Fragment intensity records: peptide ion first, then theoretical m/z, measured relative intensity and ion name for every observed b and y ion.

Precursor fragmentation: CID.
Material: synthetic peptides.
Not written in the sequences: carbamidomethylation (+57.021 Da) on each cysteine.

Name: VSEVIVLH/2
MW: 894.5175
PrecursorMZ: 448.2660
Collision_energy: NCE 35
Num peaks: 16
156.077 7 y_1
187.108 40 b_2
241.160 3 y_4++
269.161 19 y_2
316.150 22 b_3
355.216 9 y_6++
368.229 44 y_3
398.732 9 y_7++
415.219 39 b_4
481.313 78 y_4
528.303 20 b_5
580.382 65 y_5
627.371 6 b_6
709.424 100 y_6
740.455 3 b_7
796.456 34 y_7

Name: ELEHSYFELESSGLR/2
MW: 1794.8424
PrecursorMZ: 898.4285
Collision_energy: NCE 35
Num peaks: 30
288.203 2 y_2
345.224 5 y_3
372.177 2 b_3
432.257 8 y_4
509.235 12 b_4
519.289 31 y_5
596.267 16 b_5
639.288 5 b_10++
644.314 2 y_11++
648.331 26 y_6
712.844 73 y_12++
759.331 21 b_6
761.415 44 y_7
777.365 17 y_13++
811.373 3 b_14++
833.907 33 y_14++
890.458 37 y_8
906.399 4 b_7
1035.442 19 b_8
1037.526 83 y_9
1148.526 16 b_9
1200.589 81 y_10
1277.568 13 b_10
1287.622 100 y_11
1364.600 4 b_11
1424.680 14 y_12
1451.633 1 b_12
1508.654 2 b_13
1553.723 4 y_13
1621.738 3 b_14

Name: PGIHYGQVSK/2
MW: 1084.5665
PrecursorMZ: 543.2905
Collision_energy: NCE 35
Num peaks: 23
155.081 4 b_2
234.145 22 y_2
268.166 14 b_3
284.648 4 b_5++
333.213 12 y_3
377.188 23 b_7++
405.224 42 b_4
409.711 44 y_7++
426.722 6 b_8++
461.272 11 y_4
466.253 30 y_8++
470.238 13 b_9++
494.764 46 y_9++
518.293 61 y_5
568.288 34 b_5
625.309 7 b_6
681.357 100 y_6
753.368 25 b_7
818.416 98 y_7
852.436 54 b_8
931.500 7 y_8
939.468 33 b_9
988.521 9 y_9

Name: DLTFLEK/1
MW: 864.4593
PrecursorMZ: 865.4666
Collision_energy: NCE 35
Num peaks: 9
276.155 9 y_2
330.166 18 b_3
389.239 51 y_3
477.234 33 b_4
536.308 55 y_4
590.318 52 b_5
637.356 56 y_5
719.361 42 b_6
750.440 100 y_6

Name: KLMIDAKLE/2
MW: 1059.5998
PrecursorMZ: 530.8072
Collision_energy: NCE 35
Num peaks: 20
242.186 15 b_2
243.659 1 b_4++
261.145 40 y_2
344.697 2 y_6++
373.227 12 b_3
389.239 12 y_3
400.739 5 b_7++
410.218 4 y_7++
457.281 90 b_8++
460.277 59 y_4
466.760 13 y_8++
486.311 26 b_4
575.304 40 y_5
601.338 58 b_5
672.375 40 b_6
688.388 42 y_6
800.470 94 b_7
819.428 100 y_7
913.554 35 b_8
932.512 79 y_8

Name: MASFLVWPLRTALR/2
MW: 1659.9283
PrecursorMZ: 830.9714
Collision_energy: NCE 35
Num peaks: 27
288.203 18 y_2
290.117 11 b_3
359.240 11 y_3
413.767 11 y_7++
437.185 7 b_4
460.288 29 y_4
506.806 32 y_8++
550.269 25 b_5
556.340 32 y_9++
601.331 7 b_10++
612.882 25 y_10++
616.389 11 y_5
649.338 18 b_6
651.855 4 b_11++
686.417 29 y_11++
687.374 25 b_12++
729.933 39 y_12++
765.451 18 y_13++
932.470 11 b_8
1012.605 46 y_8
1111.673 25 y_9
1201.655 21 b_10
1224.758 7 y_10
1302.703 7 b_11
1373.740 14 b_12
1458.858 36 y_12
1486.824 100 b_13